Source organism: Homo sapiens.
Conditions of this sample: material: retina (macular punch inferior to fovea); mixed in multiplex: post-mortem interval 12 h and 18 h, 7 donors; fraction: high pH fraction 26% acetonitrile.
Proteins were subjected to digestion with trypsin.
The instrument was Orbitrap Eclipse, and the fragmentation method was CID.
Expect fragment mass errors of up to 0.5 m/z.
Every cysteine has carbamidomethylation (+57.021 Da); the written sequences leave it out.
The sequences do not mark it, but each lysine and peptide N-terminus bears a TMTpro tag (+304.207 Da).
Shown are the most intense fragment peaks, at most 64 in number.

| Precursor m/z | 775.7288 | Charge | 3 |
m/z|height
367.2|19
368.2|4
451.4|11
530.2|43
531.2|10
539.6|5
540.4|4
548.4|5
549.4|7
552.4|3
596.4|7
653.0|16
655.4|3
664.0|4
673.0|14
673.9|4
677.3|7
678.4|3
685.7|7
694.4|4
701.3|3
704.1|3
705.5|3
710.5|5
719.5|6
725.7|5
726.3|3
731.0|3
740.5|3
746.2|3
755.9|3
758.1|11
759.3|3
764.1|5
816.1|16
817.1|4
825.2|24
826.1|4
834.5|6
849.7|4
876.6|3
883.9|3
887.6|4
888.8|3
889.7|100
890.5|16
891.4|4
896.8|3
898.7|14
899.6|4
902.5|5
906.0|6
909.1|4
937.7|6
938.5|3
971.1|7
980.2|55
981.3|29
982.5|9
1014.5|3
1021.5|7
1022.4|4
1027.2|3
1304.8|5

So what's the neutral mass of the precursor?
2324.165 Da, calculated as (m/z − 1.00728) × 3.

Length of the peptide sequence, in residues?
17 residues.

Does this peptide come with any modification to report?
No, nothing to report.

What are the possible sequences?
LGTEEFPLIDQTFYPNH 0.99

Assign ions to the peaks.
367.2 y3 +PNH
530.2 y4 +Y
677.3 y5 +F
1021.5 y8 +DQT
673.0 y11++ +PLI
705.5 b4
834.5 b5 +E
596.4 b8++ +FPL
1304.8 b9 +I
653.0 b9++
710.5 b10++ +D
825.2 b12++ +QT
898.7 b13++ +F
980.2 b14++ +Y
816.1 b12-H2O++
889.7 b13-H2O++
548.4 a3
368.2 y3 13C
531.2 y4 13C
678.4 y5 13C
1022.4 y8 13C

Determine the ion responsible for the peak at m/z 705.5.
It is b4 at m/z 705.5: the first 4 residues (LGTE), charge 1+.

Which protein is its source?
Synapsin-1 (SYN1, P17600), residues 239 to 255.